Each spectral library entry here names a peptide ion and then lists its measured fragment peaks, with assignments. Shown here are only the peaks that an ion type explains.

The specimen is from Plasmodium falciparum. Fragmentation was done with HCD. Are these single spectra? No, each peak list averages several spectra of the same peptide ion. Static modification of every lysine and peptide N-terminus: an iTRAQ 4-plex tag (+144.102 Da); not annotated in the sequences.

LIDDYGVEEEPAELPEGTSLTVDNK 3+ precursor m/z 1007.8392
Mz 102.055 Int 259 "imm E";
Mz 136.076 Int 485 "imm Y";
Mz 141.103 Int 221 "internal PA-CO";
Mz 145.109 Int 601 "intact tag";
Mz 169.098 Int 599 "internal PA";
Mz 199.109 Int 253 "internal EP-CO";
Mz 211.145 Int 302 "internal LP";
Mz 227.104 Int 338 "internal EP";
Mz 230.199 Int 273 "a1";
Mz 241.083 Int 177 "internal EE-H2O";
Mz 258.194 Int 755 "b1";
Mz 259.094 Int 289 "internal EE";
Mz 284.126 Int 174 "internal PEG";
Mz 291.216 Int 761 "y1";
Mz 298.141 Int 956 "internal EPA";
Mz 371.279 Int 377 "b2";
Mz 385.174 Int 166 "internal PEGT";
Mz 405.260 Int 944 "y2";
Mz 486.306 Int 359 "b3";
Mz 520.287 Int 448 "y3";
Mz 601.334 Int 815 "b4";
Mz 619.355 Int 287 "y4";
Mz 652.847 Int 275 "y11²⁺";
Mz 720.404 Int 529 "y5";
Mz 764.399 Int 349 "b5";
Mz 821.420 Int 999 "b6";
Mz 833.492 Int 223 "y6";
Mz 902.511 Int 859 "y7-H2O";
Mz 920.488 Int 837 "b7";
Mz 1078.590 Int 276 "y9";
Mz 1178.572 Int 370 "b9";
Mz 1286.676 Int 205 "y11-H2O";
Mz 1304.688 Int 796 "y11";
Mz 1307.615 Int 645 "b10"
Assignment confidence: firm, 99%

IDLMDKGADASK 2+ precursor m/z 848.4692
Mz 145.109 Int 249 "intact tag";
Mz 291.215 Int 804 "y1";
Mz 373.220 Int 665 "b2";
Mz 378.247 Int 336 "y2";
Mz 431.273 Int 167 "y3-H2O";
Mz 449.284 Int 999 "y3";
Mz 482.787 Int 477 "y7²⁺";
Mz 486.304 Int 185 "b3";
Mz 516.287 Int 163 "internal DKGA";
Mz 564.311 Int 236 "y4";
Mz 605.821 Int 101 "y9²⁺";
Mz 617.345 Int 177 "b4";
Mz 635.346 Int 123 "y5";
Mz 662.362 Int 749 "y10²⁺";
Mz 692.366 Int 434 "y6";
Mz 732.370 Int 623 "b5";
Mz 839.461 Int 244 "precursor-H2O²⁺";
Mz 964.562 Int 287 "y7";
Mz 1247.648 Int 92 "b9"
Assignment confidence: firm, 99%

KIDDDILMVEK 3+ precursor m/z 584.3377
Mz 145.109 Int 43 "intact tag";
Mz 291.215 Int 240 "y1";
Mz 323.212 Int 220 "b3²⁺";
Mz 380.725 Int 199 "b4²⁺";
Mz 402.246 Int 184 "y2-H2O";
Mz 420.257 Int 192 "y2";
Mz 429.231 Int 19 "b5-H2O²⁺";
Mz 438.239 Int 999 "b5²⁺";
Mz 494.781 Int 120 "b6²⁺";
Mz 519.326 Int 346 "y3";
Mz 551.323 Int 52 "b7²⁺";
Mz 645.417 Int 29 "b3";
Mz 650.366 Int 315 "y4";
Mz 760.444 Int 22 "b4";
Mz 763.452 Int 95 "y5";
Mz 875.471 Int 145 "b5";
Mz 988.564 Int 52 "b6"
Assignment confidence: firm, 99%

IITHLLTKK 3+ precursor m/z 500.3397
Mz 145.108 Int 577 "intact tag";
Mz 223.156 Int 135 "internal HL-CO";
Mz 230.198 Int 251 "a1";
Mz 239.114 Int 231 "internal TH";
Mz 251.151 Int 180 "internal HL";
Mz 258.194 Int 465 "b1";
Mz 291.216 Int 600 "y1";
Mz 305.196 Int 571 "b4²⁺";
Mz 332.735 Int 343 "y3²⁺";
Mz 352.199 Int 379 "internal ITH";
Mz 361.739 Int 248 "b5²⁺";
Mz 371.279 Int 297 "b2";
Mz 389.276 Int 535 "y4²⁺";
Mz 445.818 Int 690 "y5²⁺";
Mz 454.316 Int 340 "b3-H2O";
Mz 465.281 Int 236 "internal ITHL";
Mz 472.326 Int 347 "b3";
Mz 494.337 Int 214 "precursor-H2O³⁺";
Mz 514.348 Int 767 "y6²⁺";
Mz 563.416 Int 327 "y2";
Mz 564.872 Int 856 "y7²⁺";
Mz 591.374 Int 160 "b4-H2O";
Mz 621.414 Int 854 "y8²⁺";
Mz 664.461 Int 844 "y3";
Mz 722.471 Int 122 "b5";
Mz 777.546 Int 999 "y4";
Mz 890.630 Int 510 "y5"
Assignment confidence: firm, 99%